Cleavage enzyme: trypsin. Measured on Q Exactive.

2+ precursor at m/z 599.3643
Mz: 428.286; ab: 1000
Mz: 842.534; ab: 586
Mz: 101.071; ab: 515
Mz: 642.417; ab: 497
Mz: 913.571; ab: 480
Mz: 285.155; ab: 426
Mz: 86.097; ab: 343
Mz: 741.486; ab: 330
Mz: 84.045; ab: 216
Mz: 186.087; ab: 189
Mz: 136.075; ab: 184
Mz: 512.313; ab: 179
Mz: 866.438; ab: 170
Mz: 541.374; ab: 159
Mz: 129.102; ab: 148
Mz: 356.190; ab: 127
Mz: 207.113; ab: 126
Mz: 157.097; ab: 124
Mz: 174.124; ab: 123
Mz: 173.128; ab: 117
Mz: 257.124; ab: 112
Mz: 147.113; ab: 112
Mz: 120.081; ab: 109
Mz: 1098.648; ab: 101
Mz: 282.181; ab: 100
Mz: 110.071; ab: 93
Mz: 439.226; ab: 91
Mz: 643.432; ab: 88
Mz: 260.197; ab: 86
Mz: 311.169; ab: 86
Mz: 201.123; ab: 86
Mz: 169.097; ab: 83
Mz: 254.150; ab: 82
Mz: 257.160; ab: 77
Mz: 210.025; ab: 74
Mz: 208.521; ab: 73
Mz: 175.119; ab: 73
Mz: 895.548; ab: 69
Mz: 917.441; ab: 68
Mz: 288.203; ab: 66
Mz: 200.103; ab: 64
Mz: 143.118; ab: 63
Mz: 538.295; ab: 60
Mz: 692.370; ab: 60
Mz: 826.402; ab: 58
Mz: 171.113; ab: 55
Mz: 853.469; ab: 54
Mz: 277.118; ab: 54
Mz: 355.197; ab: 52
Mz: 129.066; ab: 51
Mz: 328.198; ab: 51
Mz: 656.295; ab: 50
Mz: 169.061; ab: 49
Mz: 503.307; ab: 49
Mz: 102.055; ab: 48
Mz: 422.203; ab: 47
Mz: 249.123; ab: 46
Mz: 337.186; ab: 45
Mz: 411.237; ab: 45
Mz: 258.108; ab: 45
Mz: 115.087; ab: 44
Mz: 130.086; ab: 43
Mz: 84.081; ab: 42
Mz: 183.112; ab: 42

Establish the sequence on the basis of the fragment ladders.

From precursor m/z 599.3643 and charge 2+, the neutral mass comes to 1196.714 Da.

y series, reading in from the C-terminus, initial value water plus a proton (19.018):
y1 147.113: +128.095 = K
y2 260.197: +113.084 = L/I
y4 428.286: +168.089 = a gap that may be A + P (this step gives no order)
y5 541.374: +113.088 = L/I
y6 642.417: +101.043 = T
y7 741.486: +99.069 = V
y8 842.534: +101.048 = T
y9 913.571: +71.037 = A
y11 1098.648: +185.077 = a gap that may be A + N, or G + Q (this step gives no order)
Beyond the last y ion, up to the whole peptide (MH+): 99.07 = V

b fragments, read from the N-terminus, starting with one proton (1.007):
b? 157.097: +156.090 = a gap that may be R, or G + V (this step gives no order)
b? 285.155: +128.058 = Q
b? 356.190: +71.035 = A

Given the precursor mass, the b ion at 157.097 and the y ion at 1098.648 break bonds that are 57.02 apart: G

The steps fix VGQATVTL{168.089}LK, where a mass stands for residues that they leave open. L is written for L/I.

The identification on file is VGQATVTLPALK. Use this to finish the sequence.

168.089: PA, 168.090 by calculation
Its calculated mass is 1196.713 Da, and the precursor gives 1196.714.

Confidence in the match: 99%
Annotation:
84.045  Imm-Q-NH3
84.081  Imm-K-NH3
86.097  Imm-L/I
101.071  Imm-Q
129.102  a(2)
130.086  y(1)-NH3
147.113  y(1)
157.097  b(2)
169.097  int(PA)
173.128  int(TV-CO)
183.112  int(TV-H2O)
186.087  int(GQ)
200.103  int(QA)
201.123  int(TV)
257.124  int(GQA)
257.160  a(3)
260.197  y(2)
282.181  int(LPA)
285.155  b(3)
328.198  a(4)
356.190  b(4)
428.286  y(4)
439.226  b(5)-H2O
512.313  y(10)-H2O(2+)
538.295  b(6)-H2O
541.374  y(5)
642.417  y(6)
741.486  y(7)
842.534  y(8)
913.571  y(9)
1098.648  y(11)